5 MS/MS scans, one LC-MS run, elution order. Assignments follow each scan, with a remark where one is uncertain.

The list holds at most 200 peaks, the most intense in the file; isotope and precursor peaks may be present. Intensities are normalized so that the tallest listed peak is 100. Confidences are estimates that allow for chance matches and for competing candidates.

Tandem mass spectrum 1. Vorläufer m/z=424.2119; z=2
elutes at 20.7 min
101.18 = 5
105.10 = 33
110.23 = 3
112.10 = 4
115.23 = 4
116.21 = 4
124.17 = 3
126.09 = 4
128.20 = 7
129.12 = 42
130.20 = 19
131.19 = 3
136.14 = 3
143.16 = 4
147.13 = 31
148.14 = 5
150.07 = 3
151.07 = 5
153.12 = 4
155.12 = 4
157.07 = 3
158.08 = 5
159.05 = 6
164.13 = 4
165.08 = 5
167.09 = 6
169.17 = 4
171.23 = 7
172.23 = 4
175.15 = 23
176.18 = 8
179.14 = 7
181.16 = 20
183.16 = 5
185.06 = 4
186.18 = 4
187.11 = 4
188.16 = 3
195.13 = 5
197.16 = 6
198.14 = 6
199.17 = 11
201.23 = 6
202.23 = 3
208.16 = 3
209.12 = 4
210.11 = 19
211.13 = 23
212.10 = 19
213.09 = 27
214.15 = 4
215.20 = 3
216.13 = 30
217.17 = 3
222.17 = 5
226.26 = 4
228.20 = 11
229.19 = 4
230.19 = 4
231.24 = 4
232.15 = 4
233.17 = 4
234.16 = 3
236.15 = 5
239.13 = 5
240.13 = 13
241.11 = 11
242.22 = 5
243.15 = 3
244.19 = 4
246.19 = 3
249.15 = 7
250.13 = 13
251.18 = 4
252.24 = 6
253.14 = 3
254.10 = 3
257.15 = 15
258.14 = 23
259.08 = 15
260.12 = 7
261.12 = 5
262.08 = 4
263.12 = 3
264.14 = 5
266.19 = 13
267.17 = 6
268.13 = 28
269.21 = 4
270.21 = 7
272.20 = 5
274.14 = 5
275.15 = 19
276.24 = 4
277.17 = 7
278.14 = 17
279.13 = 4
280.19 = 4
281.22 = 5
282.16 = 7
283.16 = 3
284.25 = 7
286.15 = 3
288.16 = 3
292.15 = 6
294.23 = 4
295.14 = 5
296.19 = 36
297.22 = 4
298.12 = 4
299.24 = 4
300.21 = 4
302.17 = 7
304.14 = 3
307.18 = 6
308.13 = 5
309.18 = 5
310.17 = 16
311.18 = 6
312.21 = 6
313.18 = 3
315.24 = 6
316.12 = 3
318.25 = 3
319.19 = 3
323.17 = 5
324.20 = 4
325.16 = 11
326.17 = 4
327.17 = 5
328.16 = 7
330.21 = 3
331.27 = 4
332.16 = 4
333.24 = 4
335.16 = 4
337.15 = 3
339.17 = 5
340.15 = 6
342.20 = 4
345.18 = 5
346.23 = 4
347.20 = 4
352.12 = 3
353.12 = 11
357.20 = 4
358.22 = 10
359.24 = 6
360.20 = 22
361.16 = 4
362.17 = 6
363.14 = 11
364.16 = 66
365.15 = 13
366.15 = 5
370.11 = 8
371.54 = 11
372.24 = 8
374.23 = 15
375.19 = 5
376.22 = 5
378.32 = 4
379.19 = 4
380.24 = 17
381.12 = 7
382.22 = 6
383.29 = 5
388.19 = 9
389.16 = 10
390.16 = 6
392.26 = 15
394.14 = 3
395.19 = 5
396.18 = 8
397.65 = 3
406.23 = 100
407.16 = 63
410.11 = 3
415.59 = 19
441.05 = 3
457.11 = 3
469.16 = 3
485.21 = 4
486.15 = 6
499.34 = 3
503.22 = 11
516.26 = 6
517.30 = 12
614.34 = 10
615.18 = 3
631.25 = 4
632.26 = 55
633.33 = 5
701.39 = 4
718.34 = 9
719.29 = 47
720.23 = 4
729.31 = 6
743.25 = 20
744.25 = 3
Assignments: 147.13 -> y1+ +K, 275.15 -> y2+ +Q, 374.23 -> y3+ +V, 503.22 -> y4+ +E, 632.26 -> y5+ +E, 216.13 -> b2+ +SQ, 345.18 -> b3+ +E, 129.12 -> y1-H2O+, 257.15 -> y2-H2O+, 258.14 -> y2-NH3+, 614.34 -> y5-H2O+, 199.17 -> b2-NH3+, 375.19 -> y3+ M+1, 615.18 -> y5-H2O+ M+1, 633.33 -> y5+ M+1
Peptide call: SQEEVQK
Estimated confidence: probable
Lower-ranked matches: none close
Chemical formula: C34H58N10O15

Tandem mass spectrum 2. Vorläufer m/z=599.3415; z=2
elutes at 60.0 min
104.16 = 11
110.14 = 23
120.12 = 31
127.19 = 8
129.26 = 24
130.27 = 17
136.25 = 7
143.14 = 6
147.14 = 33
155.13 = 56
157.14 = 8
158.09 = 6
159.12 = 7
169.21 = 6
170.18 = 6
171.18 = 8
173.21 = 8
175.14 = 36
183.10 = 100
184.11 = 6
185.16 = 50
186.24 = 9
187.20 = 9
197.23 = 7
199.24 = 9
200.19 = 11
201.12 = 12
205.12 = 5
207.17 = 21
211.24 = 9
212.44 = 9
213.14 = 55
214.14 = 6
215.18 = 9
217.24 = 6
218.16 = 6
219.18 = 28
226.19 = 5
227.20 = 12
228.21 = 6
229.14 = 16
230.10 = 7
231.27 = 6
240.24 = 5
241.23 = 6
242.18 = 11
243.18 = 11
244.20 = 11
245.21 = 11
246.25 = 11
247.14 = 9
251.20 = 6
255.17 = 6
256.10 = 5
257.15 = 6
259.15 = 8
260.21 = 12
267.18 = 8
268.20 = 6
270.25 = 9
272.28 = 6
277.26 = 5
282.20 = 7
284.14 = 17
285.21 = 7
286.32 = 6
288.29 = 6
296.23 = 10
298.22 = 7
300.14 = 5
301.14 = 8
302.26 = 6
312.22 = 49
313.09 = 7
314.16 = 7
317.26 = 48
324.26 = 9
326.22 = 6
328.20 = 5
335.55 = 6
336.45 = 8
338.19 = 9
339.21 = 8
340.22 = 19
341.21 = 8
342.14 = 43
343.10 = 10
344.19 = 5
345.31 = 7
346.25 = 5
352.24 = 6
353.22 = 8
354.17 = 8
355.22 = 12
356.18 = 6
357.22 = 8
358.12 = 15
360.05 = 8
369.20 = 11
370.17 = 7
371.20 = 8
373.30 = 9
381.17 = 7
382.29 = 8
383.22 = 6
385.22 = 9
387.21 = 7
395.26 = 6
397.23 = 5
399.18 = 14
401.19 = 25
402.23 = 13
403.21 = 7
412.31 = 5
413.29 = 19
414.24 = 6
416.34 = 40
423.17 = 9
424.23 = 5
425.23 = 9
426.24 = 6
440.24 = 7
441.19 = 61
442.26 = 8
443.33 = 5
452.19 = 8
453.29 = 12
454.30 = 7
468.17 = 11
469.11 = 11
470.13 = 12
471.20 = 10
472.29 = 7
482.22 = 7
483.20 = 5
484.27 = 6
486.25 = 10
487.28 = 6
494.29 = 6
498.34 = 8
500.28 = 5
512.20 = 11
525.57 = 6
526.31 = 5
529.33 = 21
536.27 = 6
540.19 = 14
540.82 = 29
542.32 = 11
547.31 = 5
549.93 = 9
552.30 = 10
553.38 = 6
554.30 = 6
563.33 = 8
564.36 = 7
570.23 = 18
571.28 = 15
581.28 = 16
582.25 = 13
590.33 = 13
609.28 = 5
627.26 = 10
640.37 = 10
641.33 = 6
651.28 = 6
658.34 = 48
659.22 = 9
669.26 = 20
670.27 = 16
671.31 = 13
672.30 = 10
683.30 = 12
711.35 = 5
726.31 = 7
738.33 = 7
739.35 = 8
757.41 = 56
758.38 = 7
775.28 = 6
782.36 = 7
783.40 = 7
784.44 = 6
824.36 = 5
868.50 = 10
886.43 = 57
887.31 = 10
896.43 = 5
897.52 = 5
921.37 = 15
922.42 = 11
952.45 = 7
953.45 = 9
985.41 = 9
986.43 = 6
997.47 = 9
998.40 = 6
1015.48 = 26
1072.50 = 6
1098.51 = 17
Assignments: -
Peptide call: not identified

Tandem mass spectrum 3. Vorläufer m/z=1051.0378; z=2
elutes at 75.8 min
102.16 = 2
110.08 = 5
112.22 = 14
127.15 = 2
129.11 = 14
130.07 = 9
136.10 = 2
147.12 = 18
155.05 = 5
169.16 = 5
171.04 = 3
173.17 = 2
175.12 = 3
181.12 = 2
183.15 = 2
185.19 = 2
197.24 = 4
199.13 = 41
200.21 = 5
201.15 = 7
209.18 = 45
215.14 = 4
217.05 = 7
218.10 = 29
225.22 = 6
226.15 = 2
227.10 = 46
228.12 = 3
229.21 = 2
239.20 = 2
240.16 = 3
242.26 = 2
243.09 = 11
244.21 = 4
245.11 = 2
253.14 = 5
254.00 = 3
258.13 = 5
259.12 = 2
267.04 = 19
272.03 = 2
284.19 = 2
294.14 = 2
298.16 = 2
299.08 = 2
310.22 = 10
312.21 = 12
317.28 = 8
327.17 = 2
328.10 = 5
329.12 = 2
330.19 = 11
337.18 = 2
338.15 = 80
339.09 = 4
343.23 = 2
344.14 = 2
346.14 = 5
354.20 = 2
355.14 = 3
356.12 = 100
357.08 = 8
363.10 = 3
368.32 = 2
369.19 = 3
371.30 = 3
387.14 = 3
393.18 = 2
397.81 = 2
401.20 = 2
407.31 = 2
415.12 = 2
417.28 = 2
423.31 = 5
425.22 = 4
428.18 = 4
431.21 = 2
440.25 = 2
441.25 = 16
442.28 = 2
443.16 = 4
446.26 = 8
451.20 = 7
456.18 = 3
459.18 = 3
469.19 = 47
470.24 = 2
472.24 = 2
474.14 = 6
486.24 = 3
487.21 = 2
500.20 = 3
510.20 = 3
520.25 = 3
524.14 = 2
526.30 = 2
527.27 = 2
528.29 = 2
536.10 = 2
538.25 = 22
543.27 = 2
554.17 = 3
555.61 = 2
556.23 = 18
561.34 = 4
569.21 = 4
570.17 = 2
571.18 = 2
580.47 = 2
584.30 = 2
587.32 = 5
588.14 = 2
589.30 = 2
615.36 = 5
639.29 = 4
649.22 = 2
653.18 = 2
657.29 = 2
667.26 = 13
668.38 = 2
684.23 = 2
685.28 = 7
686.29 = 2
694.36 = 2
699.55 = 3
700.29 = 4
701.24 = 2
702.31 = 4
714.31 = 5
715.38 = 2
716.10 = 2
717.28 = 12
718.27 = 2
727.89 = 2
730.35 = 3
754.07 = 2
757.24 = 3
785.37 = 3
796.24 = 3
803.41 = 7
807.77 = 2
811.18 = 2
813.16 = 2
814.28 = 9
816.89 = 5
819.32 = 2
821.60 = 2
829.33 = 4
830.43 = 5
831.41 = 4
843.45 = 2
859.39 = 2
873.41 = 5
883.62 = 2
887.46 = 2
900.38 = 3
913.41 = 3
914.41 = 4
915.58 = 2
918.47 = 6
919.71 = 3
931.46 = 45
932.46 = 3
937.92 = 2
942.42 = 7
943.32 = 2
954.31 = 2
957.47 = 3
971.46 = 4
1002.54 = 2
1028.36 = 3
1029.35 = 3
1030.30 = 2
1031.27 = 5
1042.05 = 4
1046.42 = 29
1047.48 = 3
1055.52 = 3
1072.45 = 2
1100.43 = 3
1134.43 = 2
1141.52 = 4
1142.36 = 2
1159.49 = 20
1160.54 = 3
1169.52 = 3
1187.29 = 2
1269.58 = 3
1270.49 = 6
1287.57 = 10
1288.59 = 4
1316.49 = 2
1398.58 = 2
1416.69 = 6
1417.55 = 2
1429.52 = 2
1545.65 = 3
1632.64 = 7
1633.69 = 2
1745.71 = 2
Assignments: -
Peptide call: no reliable match

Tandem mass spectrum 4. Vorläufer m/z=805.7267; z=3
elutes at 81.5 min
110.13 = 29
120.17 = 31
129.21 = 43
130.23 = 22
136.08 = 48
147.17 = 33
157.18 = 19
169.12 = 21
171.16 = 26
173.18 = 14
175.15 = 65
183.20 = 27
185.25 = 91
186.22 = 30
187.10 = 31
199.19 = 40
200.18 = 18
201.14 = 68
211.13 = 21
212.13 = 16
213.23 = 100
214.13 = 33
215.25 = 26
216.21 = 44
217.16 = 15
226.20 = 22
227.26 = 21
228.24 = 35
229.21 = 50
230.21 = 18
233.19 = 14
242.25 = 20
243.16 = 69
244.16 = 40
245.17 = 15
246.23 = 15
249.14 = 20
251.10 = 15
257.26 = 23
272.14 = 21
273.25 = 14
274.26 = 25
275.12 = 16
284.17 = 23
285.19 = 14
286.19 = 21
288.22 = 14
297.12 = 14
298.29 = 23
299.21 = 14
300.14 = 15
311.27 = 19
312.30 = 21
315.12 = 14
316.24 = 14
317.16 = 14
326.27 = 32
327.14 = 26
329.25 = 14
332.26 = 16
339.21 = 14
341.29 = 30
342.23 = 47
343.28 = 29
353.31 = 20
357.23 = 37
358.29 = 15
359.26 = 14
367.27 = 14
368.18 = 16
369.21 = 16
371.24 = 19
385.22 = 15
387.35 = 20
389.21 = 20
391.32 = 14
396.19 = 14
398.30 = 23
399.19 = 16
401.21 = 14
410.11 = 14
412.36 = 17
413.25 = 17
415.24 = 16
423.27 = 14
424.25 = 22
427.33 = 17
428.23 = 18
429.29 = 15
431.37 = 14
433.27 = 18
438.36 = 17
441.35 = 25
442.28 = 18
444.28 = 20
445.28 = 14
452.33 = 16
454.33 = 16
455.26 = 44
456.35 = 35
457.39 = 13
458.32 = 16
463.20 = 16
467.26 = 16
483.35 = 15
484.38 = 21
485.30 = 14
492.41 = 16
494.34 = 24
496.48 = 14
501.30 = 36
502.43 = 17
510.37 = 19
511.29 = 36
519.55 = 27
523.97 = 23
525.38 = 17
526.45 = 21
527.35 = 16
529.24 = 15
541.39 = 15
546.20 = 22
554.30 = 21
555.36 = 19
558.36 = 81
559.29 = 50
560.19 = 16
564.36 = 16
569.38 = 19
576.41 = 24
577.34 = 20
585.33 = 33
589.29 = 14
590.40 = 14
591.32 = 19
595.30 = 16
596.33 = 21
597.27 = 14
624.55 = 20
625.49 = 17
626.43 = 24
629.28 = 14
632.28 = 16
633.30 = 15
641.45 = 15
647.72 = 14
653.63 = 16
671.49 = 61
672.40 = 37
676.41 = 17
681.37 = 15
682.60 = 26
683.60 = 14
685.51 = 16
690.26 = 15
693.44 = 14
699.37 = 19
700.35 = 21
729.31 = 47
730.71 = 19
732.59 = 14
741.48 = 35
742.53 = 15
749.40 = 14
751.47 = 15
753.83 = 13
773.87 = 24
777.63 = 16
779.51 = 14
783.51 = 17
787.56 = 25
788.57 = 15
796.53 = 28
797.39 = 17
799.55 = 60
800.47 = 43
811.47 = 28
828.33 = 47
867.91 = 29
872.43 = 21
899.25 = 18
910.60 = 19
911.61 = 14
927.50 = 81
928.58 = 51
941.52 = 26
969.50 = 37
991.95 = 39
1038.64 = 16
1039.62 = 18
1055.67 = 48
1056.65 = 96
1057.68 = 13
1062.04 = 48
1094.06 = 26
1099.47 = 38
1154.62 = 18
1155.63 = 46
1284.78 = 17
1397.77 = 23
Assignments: 175.15 -> y1+ +R, 246.23 -> y2+ +A, 729.31 -> y5+ +C(+57.02)C(+57.02)Y, 828.33 -> y6+ +V, 927.50 -> y7+ +V, 1099.47 -> y9+ +GD, 811.47 -> y14++, 941.52 -> y16++ +FL, 991.95 -> y17++ +T, 1094.06 -> y19++ +GM(+15.99), 229.21 -> b2+ +VE, 286.19 -> b3+ +G, 433.27 -> b4+ +M(+15.99), 681.37 -> b6+ +TF, 157.18 -> y1-H2O+, 211.13 -> b2-H2O+, 201.14 -> a2+, 120.17 -> imm F, 136.08 -> imm Y, 928.58 -> y7+ M+1
Peptide call: VEGM(+15.99)TFLRPVAVGDVVC(+57.02)C(+57.02)YAR
Estimated confidence: confident
Lower-ranked matches: none close
Chemical formula: C104H167N29O31S3

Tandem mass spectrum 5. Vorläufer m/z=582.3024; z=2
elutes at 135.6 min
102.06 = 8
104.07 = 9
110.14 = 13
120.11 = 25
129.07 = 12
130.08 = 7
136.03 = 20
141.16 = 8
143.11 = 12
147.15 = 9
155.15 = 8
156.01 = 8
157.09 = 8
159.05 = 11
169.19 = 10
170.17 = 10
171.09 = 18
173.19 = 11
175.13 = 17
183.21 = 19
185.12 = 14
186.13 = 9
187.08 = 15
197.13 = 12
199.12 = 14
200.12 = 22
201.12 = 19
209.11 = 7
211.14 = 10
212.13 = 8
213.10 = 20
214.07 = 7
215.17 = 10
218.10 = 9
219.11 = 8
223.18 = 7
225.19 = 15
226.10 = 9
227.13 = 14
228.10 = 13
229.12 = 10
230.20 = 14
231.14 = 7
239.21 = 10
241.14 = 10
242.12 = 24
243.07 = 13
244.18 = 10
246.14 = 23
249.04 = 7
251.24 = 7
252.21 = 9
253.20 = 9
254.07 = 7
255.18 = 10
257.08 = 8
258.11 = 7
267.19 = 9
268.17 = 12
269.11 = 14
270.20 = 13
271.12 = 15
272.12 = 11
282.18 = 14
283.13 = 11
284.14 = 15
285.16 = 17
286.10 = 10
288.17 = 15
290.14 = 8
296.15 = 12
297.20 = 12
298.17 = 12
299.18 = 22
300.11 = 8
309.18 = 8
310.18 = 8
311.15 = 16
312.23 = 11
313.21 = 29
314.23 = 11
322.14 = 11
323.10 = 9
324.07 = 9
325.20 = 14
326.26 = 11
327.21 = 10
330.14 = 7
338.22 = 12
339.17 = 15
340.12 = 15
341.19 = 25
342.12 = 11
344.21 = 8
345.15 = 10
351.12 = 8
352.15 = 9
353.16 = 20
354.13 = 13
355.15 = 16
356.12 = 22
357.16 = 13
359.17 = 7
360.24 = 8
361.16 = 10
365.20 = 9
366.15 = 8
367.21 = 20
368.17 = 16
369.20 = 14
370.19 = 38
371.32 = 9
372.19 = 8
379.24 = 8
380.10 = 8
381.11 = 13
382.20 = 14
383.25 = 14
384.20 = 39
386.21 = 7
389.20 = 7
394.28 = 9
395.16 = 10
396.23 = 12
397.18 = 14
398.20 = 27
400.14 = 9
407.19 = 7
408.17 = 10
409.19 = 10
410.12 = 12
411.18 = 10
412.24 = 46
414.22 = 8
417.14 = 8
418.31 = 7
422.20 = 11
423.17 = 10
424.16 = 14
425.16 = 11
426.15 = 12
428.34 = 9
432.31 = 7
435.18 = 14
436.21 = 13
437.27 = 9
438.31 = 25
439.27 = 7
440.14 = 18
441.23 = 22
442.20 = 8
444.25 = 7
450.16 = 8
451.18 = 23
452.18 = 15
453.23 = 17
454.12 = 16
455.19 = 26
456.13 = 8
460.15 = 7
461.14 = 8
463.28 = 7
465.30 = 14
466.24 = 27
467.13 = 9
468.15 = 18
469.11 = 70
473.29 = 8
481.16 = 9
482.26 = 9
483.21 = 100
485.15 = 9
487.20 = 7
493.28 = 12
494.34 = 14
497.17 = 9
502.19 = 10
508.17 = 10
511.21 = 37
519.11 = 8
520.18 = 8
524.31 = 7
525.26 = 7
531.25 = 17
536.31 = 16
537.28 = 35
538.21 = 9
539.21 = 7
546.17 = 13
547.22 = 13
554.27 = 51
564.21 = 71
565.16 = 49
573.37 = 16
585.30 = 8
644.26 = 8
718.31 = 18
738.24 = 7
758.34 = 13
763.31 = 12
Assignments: -
Peptide call: no peptide assigned

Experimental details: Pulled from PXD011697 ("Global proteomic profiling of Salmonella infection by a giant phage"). Species sampled: Salmonella phage SPN3US. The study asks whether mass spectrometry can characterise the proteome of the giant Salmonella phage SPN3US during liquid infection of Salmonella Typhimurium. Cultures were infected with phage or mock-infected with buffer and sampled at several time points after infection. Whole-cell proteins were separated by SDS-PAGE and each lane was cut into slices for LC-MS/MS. Conditions of this sample: material: cells; medium: M9CA medium with glucose. The digesting enzyme was trypsin. What were the spectra measured on? Orbitrap Fusion Lumos. Fragment m/z values are accurate only to about 0.5.